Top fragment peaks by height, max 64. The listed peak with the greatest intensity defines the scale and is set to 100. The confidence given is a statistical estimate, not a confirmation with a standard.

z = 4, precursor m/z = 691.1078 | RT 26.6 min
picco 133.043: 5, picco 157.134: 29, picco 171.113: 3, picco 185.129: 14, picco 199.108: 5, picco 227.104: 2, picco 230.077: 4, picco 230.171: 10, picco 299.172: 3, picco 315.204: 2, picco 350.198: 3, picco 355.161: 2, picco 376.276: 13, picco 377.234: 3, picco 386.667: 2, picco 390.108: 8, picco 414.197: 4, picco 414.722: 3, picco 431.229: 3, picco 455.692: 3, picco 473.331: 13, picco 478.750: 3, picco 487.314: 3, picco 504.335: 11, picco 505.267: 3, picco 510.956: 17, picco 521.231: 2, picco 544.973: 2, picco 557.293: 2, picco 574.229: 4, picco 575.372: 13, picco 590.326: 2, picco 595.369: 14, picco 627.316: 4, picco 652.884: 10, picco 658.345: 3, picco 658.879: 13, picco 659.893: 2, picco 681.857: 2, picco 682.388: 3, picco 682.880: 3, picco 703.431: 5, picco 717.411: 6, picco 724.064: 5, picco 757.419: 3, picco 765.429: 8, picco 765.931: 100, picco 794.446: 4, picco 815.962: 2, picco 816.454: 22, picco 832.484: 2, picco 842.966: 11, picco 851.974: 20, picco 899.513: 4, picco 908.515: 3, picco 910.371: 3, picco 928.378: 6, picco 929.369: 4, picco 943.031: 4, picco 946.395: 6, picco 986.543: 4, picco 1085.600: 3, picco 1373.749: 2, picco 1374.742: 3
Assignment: AINDC(+57.02)PTSSLATPEDK(+229.16)EQAQK(+229.16) (99%)
Chemical formula: C110[13C]8H195N29[15N]2O42S
Precursor mass error: +0.6 ppm
Bonds covered: 15 of 20
Stretches of unproven order: A1-I2, P6-S9, K16-E17
Marked peaks:
picco 133.043: 5 immonium C(cam), picco 157.134: 29 a2+, picco 171.113: 3 PT-CO internal, picco 185.129: 14 b2+, picco 199.108: 5 PT internal, picco 227.104: 2 PE internal, picco 230.077: 4 ND internal, picco 230.171: 10 cleaved tag, picco 299.172: 3 b3+, picco 315.204: 2 none, picco 350.198: 3 none, picco 355.161: 2 none, picco 376.276: 13 y1+, picco 377.234: 3 none, picco 386.667: 2 none, picco 390.108: 8 NDC(+57.02) internal, picco 414.197: 4 b4+, picco 414.722: 3 none, picco 431.229: 3 none, picco 455.692: 3 none, picco 473.331: 13 none, picco 478.750: 3 none, picco 487.314: 3 none, picco 504.335: 11 y2+, picco 505.267: 3 none, picco 510.956: 17 y9+++, picco 521.231: 2 none, picco 544.973: 2 none, picco 557.293: 2 PTSSLA internal, picco 574.229: 4 b5+, picco 575.372: 13 y3+, picco 590.326: 2 none, picco 595.369: 14 y6++, picco 627.316: 4 none, picco 652.884: 10 y7++, picco 658.345: 3 none, picco 658.879: 13 none, picco 659.893: 2 none, picco 681.857: 2 none, picco 682.388: 3 none, picco 682.880: 3 none, picco 703.431: 5 y4+, picco 717.411: 6 y8++, picco 724.064: 5 none, picco 757.419: 3 y9-NH3++, picco 765.429: 8 none, picco 765.931: 100 y9++, picco 794.446: 4 none, picco 815.962: 2 none, picco 816.454: 22 y10++, picco 832.484: 2 none, picco 842.966: 11 y11-H2O++, picco 851.974: 20 y11++, picco 899.513: 4 y12-H2O++, picco 908.515: 3 y12++, picco 910.371: 3 none, picco 928.378: 6 b9-H2O+, picco 929.369: 4 b9-NH3+, picco 943.031: 4 y13-H2O++, picco 946.395: 6 b9+, picco 986.543: 4 y14-H2O++, picco 1085.600: 3 y16-H2O++, picco 1373.749: 2 none, picco 1374.742: 3 none

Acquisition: The sample is from Rattus norvegicus. Digestion was done with trypsin. Instrument: Q Exactive HF, HCD.